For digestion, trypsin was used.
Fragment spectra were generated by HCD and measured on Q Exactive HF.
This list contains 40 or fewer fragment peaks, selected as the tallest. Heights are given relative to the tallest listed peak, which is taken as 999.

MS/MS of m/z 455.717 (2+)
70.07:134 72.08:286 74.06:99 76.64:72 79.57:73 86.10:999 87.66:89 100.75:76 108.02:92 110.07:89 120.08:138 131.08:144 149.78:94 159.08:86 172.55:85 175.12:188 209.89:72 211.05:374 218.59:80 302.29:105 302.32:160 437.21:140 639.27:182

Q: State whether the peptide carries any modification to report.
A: No.

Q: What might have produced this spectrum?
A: ASLSDFDR (confidence 95%)

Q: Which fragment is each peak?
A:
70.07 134 ?
72.08 286 ?
74.06 99 ?
76.64 72 ?
79.57 73 ?
86.10 999 imm. L/I
87.66 89 ?
100.75 76 ?
108.02 92 ?
110.07 89 ?
120.08 138 imm. F
131.08 144 a2
149.78 94 ?
159.08 86 b2
172.55 85 ?
175.12 188 y1
209.89 72 ?
211.05 374 ?
218.59 80 ?
302.29 105 ?
302.32 160 ?
437.21 140 y3
639.27 182 y5